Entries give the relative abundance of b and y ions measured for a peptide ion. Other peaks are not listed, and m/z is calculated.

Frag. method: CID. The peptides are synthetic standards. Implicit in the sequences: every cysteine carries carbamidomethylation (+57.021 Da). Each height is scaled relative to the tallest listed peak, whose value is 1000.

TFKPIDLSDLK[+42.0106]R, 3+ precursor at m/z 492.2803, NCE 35
173.116 Th, 90 (y2++)
175.119 Th, 170 (y1)
189.113 Th, 20 (b3++)
229.658 Th, 160 (y3++)
249.123 Th, 190 (b2)
287.171 Th, 160 (y4++)
294.181 Th, 40 (b5++)
330.687 Th, 670 (y5++)
345.224 Th, 550 (y2)
351.695 Th, 170 (b6++)
377.218 Th, 110 (b3)
387.229 Th, 300 (y6++)
408.237 Th, 700 (b7++)
444.743 Th, 180 (y7++)
451.753 Th, 870 (b8++)
458.309 Th, 620 (y3)
474.271 Th, 840 (b4)
501.285 Th, 20 (y8++)
509.266 Th, 370 (b9++)
549.811 Th, 80 (y9++)
565.808 Th, 160 (b10++)
573.336 Th, 1000 (y4)
587.355 Th, 250 (b5)
613.859 Th, 630 (y10++)
650.861 Th, 150 (b11++)
660.367 Th, 980 (y5)
687.393 Th, 180 (y11++)
702.382 Th, 700 (b6)
773.452 Th, 80 (y6)
815.466 Th, 370 (b7)
888.479 Th, 30 (y7)
902.498 Th, 50 (b8)
1017.525 Th, 120 (b9)

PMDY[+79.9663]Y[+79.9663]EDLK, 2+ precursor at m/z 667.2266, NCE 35
229.101 Th, 40 (b2)
260.197 Th, 290 (y2)
344.127 Th, 40 (b3)
374.152 Th, 20 (y5++)
375.224 Th, 130 (y3)
495.667 Th, 50 (y6++)
504.266 Th, 30 (y4)
553.180 Th, 60 (y7++)
587.157 Th, 90 (b4)
618.700 Th, 250 (y8++)
747.296 Th, 40 (y5)
830.187 Th, 40 (b5)
959.229 Th, 80 (b6)
990.326 Th, 110 (y6)
1074.256 Th, 1000 (b7)
1105.353 Th, 430 (y7)
1187.340 Th, 110 (b8)
1236.393 Th, 120 (y8)

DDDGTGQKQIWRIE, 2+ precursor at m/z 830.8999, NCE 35
403.110 Th, 10 (b4)
417.246 Th, 160 (y3)
504.157 Th, 30 (b5)
550.814 Th, 20 (y8++)
561.179 Th, 20 (b6)
579.325 Th, 40 (y9++)
603.325 Th, 340 (y4)
629.849 Th, 30 (y10++)
658.359 Th, 1000 (y11++)
689.237 Th, 40 (b7)
700.831 Th, 330 (b12++)
715.873 Th, 510 (y12++)
716.409 Th, 690 (y5)
757.373 Th, 210 (b13++)
773.386 Th, 420 (y13++)
817.332 Th, 20 (b8)
844.468 Th, 300 (y6)
945.391 Th, 130 (b9)
972.562 Th, 230 (y7)
1058.475 Th, 130 (b10)
1100.621 Th, 50 (y8)
1157.643 Th, 190 (y9)
1244.554 Th, 60 (b11)

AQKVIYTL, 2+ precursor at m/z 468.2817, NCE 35
200.103 Th, 310 (b2)
233.150 Th, 550 (y2)
328.198 Th, 120 (b3)
352.211 Th, 50 (b6++)
368.734 Th, 30 (y6++)
396.213 Th, 780 (y3)
402.734 Th, 490 (b7++)
427.266 Th, 240 (b4)
432.763 Th, 200 (y7++)
509.297 Th, 100 (y4)
540.350 Th, 1000 (b5)
608.365 Th, 190 (y5)
703.414 Th, 740 (b6)
736.460 Th, 780 (y6)
804.461 Th, 460 (b7)

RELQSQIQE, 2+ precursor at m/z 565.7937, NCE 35
276.119 Th, 310 (y2)
286.151 Th, 40 (b2)
371.696 Th, 140 (b6++)
389.203 Th, 190 (y3)
399.235 Th, 90 (b3)
428.238 Th, 590 (b7++)
492.267 Th, 1000 (b8++)
517.262 Th, 60 (y4)
527.294 Th, 420 (b4)
604.294 Th, 200 (y5)
614.326 Th, 100 (b5)
732.352 Th, 40 (y6)
742.384 Th, 630 (b6)
845.436 Th, 20 (y7)
855.468 Th, 930 (b7)
983.527 Th, 290 (b8)

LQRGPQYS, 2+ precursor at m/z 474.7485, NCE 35
242.150 Th, 110 (b2)
269.113 Th, 550 (y2)
276.666 Th, 30 (b5++)
340.696 Th, 50 (b6++)
397.172 Th, 80 (y3)
398.251 Th, 180 (b3)
418.206 Th, 70 (y7++)
422.227 Th, 1000 (b7++)
455.272 Th, 100 (b4)
494.225 Th, 80 (y4)
551.246 Th, 90 (y5)
552.325 Th, 50 (b5)
680.384 Th, 940 (b6)
707.347 Th, 270 (y6)
835.406 Th, 40 (y7)
843.447 Th, 10 (b7)

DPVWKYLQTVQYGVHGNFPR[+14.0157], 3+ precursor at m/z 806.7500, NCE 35
312.155 Th, 154 (b3)
371.193 Th, 154 (y6++)
433.256 Th, 77 (y3)
449.238 Th, 77 (y8++)
498.235 Th, 154 (b4)
530.770 Th, 231 (y9++)
547.299 Th, 77 (y4)
594.799 Th, 77 (y10++)
604.320 Th, 385 (y5)
615.830 Th, 154 (b10++)
644.333 Th, 154 (y11++)
679.859 Th, 154 (b11++)
694.857 Th, 308 (y12++)
741.379 Th, 538 (y6)
758.886 Th, 231 (y13++)
761.390 Th, 231 (b12++)
789.393 Th, 385 (b6)
815.428 Th, 231 (y14++)
839.435 Th, 154 (b14++)
896.960 Th, 615 (y15++)
897.469 Th, 846 (y8)
902.477 Th, 154 (b7)
907.965 Th, 154 (b15++)
936.476 Th, 77 (b16++)
961.008 Th, 769 (y16++)
1030.536 Th, 154 (b8)
1054.047 Th, 1000 (y17++)
1060.532 Th, 231 (y9)
1067.031 Th, 77 (b18++)
1103.581 Th, 77 (y18++)
1188.591 Th, 154 (y10)

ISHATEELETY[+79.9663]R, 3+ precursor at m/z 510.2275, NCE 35
175.119 Th, 80 (y1)
201.123 Th, 70 (b2)
205.113 Th, 20 (b4++)
209.578 Th, 40 (y2++)
260.102 Th, 50 (y3++)
320.158 Th, 50 (b6++)
324.623 Th, 180 (y4++)
338.182 Th, 60 (b3)
381.165 Th, 430 (y5++)
384.680 Th, 260 (b7++)
409.219 Th, 120 (b4)
418.149 Th, 430 (y2)
441.222 Th, 950 (b8++)
445.686 Th, 110 (y6++)
505.743 Th, 40 (b9++)
519.196 Th, 1000 (y3)
556.267 Th, 220 (b10++)
560.732 Th, 80 (y8++)
596.250 Th, 30 (y9++)
639.310 Th, 140 (b6)
648.239 Th, 690 (y4)
664.780 Th, 70 (y10++)
677.782 Th, 80 (b11++)
708.296 Th, 30 (y11++)
761.323 Th, 170 (y5)
768.352 Th, 900 (b7)
881.436 Th, 360 (b8)
890.366 Th, 20 (y6)
1010.479 Th, 30 (b9)

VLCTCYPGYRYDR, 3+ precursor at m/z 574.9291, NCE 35
213.160 Th, 50 (b2)
373.190 Th, 40 (b3)
463.728 Th, 40 (y7++)
545.259 Th, 50 (y8++)
625.275 Th, 60 (y9++)
675.798 Th, 300 (y10++)
755.814 Th, 1000 (y11++)
812.356 Th, 50 (y12++)